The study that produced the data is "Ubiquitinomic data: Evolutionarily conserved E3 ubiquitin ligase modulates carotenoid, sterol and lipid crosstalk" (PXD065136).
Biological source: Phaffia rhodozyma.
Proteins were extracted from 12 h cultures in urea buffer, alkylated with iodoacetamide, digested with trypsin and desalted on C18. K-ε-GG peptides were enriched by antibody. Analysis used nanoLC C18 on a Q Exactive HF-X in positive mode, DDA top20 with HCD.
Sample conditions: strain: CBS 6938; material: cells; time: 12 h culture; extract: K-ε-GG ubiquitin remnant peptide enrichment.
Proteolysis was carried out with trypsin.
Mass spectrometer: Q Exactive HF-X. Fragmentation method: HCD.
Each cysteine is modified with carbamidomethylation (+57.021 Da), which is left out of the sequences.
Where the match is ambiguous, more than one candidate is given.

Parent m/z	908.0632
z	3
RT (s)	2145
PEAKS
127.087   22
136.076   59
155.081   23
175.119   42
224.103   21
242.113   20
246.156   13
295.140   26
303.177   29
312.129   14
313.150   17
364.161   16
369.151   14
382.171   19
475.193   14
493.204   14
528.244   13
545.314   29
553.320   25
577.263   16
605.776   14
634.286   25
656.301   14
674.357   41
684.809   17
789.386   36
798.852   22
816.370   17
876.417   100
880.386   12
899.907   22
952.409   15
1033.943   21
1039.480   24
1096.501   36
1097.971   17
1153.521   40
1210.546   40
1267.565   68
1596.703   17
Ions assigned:
m/z 175.12: y1 +R
m/z 303.18: y2 +Q
m/z 545.31: y3 +K[GG]
m/z 674.36: y4 +E
m/z 789.39: y5 +D
m/z 876.42: y6 +S
m/z 1039.48: y7 +Y
m/z 1096.50: y8 +G
m/z 1153.52: y9 +G
m/z 577.26: y9^2
m/z 1210.55: y10 +G
m/z 605.78: y10^2
m/z 1267.57: y11 +G
m/z 634.29: y11^2
m/z 684.81: y12^2 +T
m/z 1596.70: y16
m/z 798.85: y16^2
m/z 880.39: y17^2 +Y
m/z 952.41: y19^2 +GS
m/z 1033.94: y20^2 +Y
m/z 1097.97: y22^2 +GA
m/z 155.08: b2 +GP
m/z 242.11: b3 +S
m/z 313.15: b4 +A
m/z 528.24: b6 +SQ
m/z 656.30: b8 +GA
m/z 224.10: b3-18
m/z 295.14: b4-18
m/z 382.17: b5-18
m/z 127.09: a2
m/z 136.08: immonium Y
First choice: GPSASQGAYGSYGGGGTGGGGYSDEK[GG]QR, probability 99%
Modifications: a diglycine remnant of ubiquitin on K26
Formula: C111H164N36O45
Calculated mass: 2721.1651 Da
Intensity explained: 86%
Bonds covered: 20 of 27
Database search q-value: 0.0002
Source protein: Vesicular-fusion protein SEC18 (A0A0F7SI54)
Location: 36-63
Precursor neutral mass: 2721.168 Da
Order not shown by the fragments: G1-P2, S5-Q6, G7-A8, G10-S11